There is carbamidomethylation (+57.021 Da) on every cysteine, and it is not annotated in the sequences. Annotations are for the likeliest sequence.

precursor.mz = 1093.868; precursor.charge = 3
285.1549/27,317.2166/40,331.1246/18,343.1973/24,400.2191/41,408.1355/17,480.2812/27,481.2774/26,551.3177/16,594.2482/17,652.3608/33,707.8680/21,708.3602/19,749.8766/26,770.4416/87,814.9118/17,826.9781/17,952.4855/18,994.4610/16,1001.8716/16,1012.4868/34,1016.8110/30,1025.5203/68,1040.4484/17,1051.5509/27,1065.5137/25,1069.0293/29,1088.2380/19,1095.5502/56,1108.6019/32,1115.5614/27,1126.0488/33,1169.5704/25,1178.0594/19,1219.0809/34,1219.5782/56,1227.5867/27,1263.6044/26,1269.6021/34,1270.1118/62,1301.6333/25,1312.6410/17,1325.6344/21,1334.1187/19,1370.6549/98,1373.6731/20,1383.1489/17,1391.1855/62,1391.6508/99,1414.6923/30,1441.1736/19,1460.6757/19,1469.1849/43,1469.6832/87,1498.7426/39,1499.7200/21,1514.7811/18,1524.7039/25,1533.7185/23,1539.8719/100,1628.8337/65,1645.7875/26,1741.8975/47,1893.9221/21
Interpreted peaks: y3 317.2166 | y4 480.2812 | y5 551.3177 | y6 652.3608 | y9 1025.5203 | y11 1169.5704 | y14 1370.6549 | y15 1498.7426 | y15^2 749.8766 | y16 1645.7875 | y18 1893.9221 | y21^2 1126.0488 | y22^2 1219.0809 | y23^2 1269.6021 | y24^2 1334.1187 | y27^2 1469.1849 | b3 343.1973 | b4 400.2191 | b18^2 1012.4868 | y10-17 1095.5502 | y16-17^2 814.9118 | y24-17^2 1325.6344 | y27-17^2 1460.6757 | y28-17^2 1524.7039 | b5-18 481.2774 | b13-18 1469.6832 | b26-18^2 1391.6508 | int. QGV 285.1549 | y22^2 M+1 1219.5782 | y23^2 M+1 1270.1118
Sequence: TLQGVNETWDLETFFKGGSGSPEFTAYIGK
ID confidence: 99%
Matched intensity: 54%
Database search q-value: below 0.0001
Precursor neutral mass: 3278.582 Da

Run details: Sample from Bacillus atrophaeus ATCC 9372. Experimental condition: strain: ATCC 9372; material: spores; extract: SDS-PAGE single band, trypsin digest. Proteolysis: trypsin. Run on Q Exactive HF.